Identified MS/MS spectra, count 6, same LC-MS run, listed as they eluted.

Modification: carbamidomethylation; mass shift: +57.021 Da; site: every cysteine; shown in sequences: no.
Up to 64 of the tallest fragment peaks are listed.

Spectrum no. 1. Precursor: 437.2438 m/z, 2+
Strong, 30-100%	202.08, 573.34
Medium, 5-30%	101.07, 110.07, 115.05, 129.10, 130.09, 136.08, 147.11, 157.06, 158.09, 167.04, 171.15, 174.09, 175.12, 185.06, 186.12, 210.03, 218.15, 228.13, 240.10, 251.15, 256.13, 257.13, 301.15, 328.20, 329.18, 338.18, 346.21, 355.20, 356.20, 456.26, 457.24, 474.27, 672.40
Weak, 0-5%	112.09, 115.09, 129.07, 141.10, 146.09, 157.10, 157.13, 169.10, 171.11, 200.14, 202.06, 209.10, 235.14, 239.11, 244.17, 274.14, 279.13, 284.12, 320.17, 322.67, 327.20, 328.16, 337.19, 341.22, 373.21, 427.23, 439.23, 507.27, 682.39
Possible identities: {"SNVVQQAK": "near certain, 99%"}
Modifications: none; Observed mass: 872.473 Da
Peak labels: imm(Q) = 101.07, y1-H2O = 129.10, y1-NH3 = 130.09, y1 = 147.11, a2 = 174.09, b2-NH3 = 185.06, y2-H2O = 200.14, b2 = 202.08, y2 = 218.15, int(VQ) = 228.13, int(QQ) = 257.13, b3-NH3 = 284.12, b3 = 301.15, int(VVQ) = 327.20, int(QQA) = 328.16, y3-H2O = 328.20, y3-NH3 = 329.18, y3 = 346.21, int(VQQA) = 427.23, y4-H2O = 456.26, y4-NH3 = 457.24, y4 = 474.27, y5 = 573.34, y6 = 672.40

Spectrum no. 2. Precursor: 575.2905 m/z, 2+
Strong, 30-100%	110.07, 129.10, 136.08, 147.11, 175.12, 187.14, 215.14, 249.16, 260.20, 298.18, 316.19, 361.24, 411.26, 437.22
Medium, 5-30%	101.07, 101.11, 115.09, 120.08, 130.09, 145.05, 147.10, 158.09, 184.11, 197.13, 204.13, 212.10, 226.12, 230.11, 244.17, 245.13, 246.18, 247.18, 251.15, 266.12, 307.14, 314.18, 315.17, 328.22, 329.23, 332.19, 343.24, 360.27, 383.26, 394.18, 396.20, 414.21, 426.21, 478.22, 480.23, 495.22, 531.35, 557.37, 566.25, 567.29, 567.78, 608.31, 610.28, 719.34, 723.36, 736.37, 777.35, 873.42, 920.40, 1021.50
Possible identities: {"YIHQLTSCK": "near certain, 99%"}
Modifications: only the fixed ones; Observed mass: 1148.566 Da
Peak labels: imm(Q) = 101.07, imm(K) = 101.11, imm(H) = 110.07, y1-H2O = 129.10, y1-NH3 = 130.09, imm(Y) = 136.08, y1 = 147.11, a2 = 249.16, y2 = 307.14, y3 = 394.18, b3-H2O = 396.20, b3 = 414.21, y7^2+ = 437.22, y4 = 495.22, y5 = 608.31, y6-NH3 = 719.34, y6 = 736.37, y7 = 873.42

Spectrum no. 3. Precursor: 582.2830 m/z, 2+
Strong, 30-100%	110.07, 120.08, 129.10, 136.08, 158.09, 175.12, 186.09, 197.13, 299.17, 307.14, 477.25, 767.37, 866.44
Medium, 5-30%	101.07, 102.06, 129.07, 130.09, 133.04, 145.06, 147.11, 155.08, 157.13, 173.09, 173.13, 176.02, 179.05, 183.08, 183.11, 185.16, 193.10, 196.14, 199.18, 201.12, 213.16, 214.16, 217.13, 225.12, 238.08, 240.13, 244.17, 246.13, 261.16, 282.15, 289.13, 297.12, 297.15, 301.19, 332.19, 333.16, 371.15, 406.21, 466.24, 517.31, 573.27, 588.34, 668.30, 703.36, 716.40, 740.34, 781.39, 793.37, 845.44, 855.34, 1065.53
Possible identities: {"QLEGCVAVCK": "near certain, 99%"}
Modifications: only the fixed ones; Observed mass: 1162.551 Da
Peak labels: a1 = 101.07, imm(E) = 102.06, y1-H2O = 129.10, y1-NH3 = 130.09, imm(C(cam)) = 133.04, y1 = 147.11, a2 = 214.16, b2-NH3 = 225.12, y2-H2O = 289.13, y2 = 307.14, y3 = 406.21, y4 = 477.25, parent-H2O^2+ = 573.27, b7-H2O = 740.34, y7 = 793.37

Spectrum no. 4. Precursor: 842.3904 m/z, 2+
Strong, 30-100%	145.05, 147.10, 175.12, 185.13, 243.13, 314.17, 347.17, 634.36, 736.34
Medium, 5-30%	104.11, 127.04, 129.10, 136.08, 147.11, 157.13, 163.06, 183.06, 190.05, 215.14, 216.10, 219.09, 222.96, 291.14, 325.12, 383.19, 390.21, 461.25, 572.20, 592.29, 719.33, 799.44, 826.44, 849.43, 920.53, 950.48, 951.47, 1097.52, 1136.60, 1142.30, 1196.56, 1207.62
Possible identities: {"LEESQM[Oxidation]TLGSMATNR": "near certain, 99%"}
Modifications: oxidation on M6; Observed mass: 1682.766 Da
Peak labels: y1 = 175.12, a2 = 215.14, b2 = 243.13, y3 = 390.21, y4 = 461.25, y5 = 592.29, y7 = 736.34, y8 = 849.43, y9 = 950.48, y10 = 1097.52

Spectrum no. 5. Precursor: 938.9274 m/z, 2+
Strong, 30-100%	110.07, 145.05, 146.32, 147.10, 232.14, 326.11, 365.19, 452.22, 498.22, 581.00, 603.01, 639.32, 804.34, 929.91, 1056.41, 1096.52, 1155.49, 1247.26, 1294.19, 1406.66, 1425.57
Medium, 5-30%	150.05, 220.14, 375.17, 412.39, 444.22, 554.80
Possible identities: {"LGGHSGNVVSMCFSPDGR": "very likely, 90%"}
Modifications: only the fixed ones; Observed mass: 1875.840 Da
Peak labels: imm(H) = 110.07, y2 = 232.14, b4 = 365.19, y4 = 444.22, b5 = 452.22, parent-H2O^2+ = 929.91, y9 = 1056.41, y10 = 1155.49

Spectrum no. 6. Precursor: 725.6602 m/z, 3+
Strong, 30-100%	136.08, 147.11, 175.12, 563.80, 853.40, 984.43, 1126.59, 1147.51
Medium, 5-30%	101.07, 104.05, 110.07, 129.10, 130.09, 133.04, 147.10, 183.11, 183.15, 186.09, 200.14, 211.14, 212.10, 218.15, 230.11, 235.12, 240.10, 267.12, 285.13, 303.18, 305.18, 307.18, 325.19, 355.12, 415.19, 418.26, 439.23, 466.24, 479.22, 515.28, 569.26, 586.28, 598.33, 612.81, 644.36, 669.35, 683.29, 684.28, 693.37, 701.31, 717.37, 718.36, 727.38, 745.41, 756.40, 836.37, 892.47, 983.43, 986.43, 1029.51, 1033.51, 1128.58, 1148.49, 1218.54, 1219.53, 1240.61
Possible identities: {"QVTQEDQQAYMCNLYQR": "near certain, 98%"}
Modifications: only the fixed ones; Observed mass: 2173.959 Da
Peak labels: a1 = 101.07, imm(M) = 104.05, imm(C(cam)) = 133.04, imm(Y) = 136.08, y1 = 175.12, a2 = 200.14, y2 = 303.18, b4-H2O = 439.23, y3 = 466.24, b5-NH3 = 569.26, b5 = 586.28, b6-H2O = 683.29, b6-NH3 = 684.28, y5 = 693.37, b6 = 701.31, y6-NH3 = 836.37, y6 = 853.40, y7 = 984.43, y8 = 1147.51, y9 = 1218.54, y9 13C = 1219.53
Probably mixed in: LPNPHFTPELSAK, charge 2, m/z 725.89; its peaks: y1 = 147.11, b2 = 211.14, y2 = 218.15, y3 = 305.18, b3 = 325.19, y4 = 418.26, y7 = 745.41, y8 = 892.47, b9 = 1033.51, y10 = 1126.59

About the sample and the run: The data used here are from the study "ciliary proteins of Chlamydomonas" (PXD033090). The sample derives from Chlamydomonas reinhardtii. The digest was prepared with trypsin. Acquired on Q Exactive HF with HCD.